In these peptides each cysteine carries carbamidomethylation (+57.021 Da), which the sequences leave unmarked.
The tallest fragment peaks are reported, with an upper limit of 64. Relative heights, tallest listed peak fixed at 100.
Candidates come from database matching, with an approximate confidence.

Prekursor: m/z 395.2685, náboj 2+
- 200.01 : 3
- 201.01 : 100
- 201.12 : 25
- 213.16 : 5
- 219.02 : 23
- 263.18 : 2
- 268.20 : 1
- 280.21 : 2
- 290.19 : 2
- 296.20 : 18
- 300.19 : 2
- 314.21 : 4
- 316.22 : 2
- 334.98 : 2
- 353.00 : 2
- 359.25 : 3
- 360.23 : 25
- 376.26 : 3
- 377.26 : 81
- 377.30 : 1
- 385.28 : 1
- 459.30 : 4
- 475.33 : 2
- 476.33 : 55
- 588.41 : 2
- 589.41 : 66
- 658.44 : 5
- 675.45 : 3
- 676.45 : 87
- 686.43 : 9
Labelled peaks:
m/z 280.21: y2 +VR(+6)
m/z 377.26: y3 +P
m/z 476.33: y4 +V
m/z 589.41: y5 +I
m/z 676.45: y6 +S
m/z 201.12: b2 +LS
m/z 314.21: b3 +I
m/z 263.18: y2-NH3
m/z 359.25: y3-H2O
m/z 360.23: y3-NH3
m/z 459.30: y4-NH3
m/z 658.44: y6-H2O
m/z 296.20: b3-H2O
m/z 213.16: internal-IV
m/z 300.19: internal-SIV
Sequence: LSIVPVR(+6)
Estimated confidence: 99%
Modified residues: a heavy SILAC label on R7 | Precursor mass error: +1.1 ppm | Bond coverage: 5 of 6 | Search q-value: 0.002 | Measured neutral mass: 788.522 Da | Residues the ladder does not order: V6-R7

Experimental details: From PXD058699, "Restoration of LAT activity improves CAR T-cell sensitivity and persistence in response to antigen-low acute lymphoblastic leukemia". Sampled organism(s): Homo sapiens. Conditions of this sample: strain: Jurkat (CD22BBz CAR clone) co-incubated with NALM6; material: cells; time: 15 min co-incubation; extract: phosphopeptides (TiO2 and Fe-NTA enrichment); fraction: high pH fraction 11. Digest: trypsin. Peptides were fragmented with HCD and the spectra were recorded on Q Exactive HF-X.